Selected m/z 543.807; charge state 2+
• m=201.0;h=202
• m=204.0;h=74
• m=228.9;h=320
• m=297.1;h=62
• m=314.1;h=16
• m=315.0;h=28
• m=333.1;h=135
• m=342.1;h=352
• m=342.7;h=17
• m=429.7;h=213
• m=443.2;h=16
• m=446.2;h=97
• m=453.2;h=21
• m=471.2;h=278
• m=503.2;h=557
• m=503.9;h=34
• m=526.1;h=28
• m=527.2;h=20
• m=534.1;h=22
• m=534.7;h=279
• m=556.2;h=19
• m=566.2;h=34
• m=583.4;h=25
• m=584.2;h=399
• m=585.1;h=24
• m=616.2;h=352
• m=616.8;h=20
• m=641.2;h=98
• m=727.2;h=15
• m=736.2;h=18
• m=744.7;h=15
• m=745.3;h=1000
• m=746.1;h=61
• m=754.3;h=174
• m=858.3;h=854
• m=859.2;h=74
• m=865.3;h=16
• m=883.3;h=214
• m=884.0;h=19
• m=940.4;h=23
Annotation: 204.0 -> y2 +GK, 333.1 -> y3 +E, 446.2 -> y4 +L, 503.2 -> y5 +G, 616.2 -> y6 +I, 745.3 -> y7 +E, 858.3 -> y8 +I, 429.7 -> y8^2+, 228.9 -> b2 +DL, 342.1 -> b3 +I, 471.2 -> b4 +E, 584.2 -> b5 +I, 641.2 -> b6 +G, 754.3 -> b7 +L, 883.3 -> b8 +E, 940.4 -> b9 +G, 315.0 -> y3-H2O, 727.2 -> y7-H2O, 453.2 -> b4-H2O, 566.2 -> b5-H2O, 865.3 -> b8-H2O, 201.0 -> a2, 314.1 -> a3, 534.7 -> p-H2O^2+, 585.1 -> b5 M+1, 859.2 -> y8 M+1
Peptide call: DLIEIGLEGK (prob. 0.99)
Chemical formula: C48H83N11O17
Share of listed intensity explained: 94%
Bond coverage: 8 of 9
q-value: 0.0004
Protein match: Apolipoprotein B-100 (APOB, P04114)
Taxon: Homo sapiens
Order taken from the database: D1-L2

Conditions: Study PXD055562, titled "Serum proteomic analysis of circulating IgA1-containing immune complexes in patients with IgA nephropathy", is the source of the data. Sample species: Homo sapiens. The digestion used trypsin. MS used: LTQ Orbitrap Velos. Fragments were measured at unit resolution, so match them within 0.5 m/z.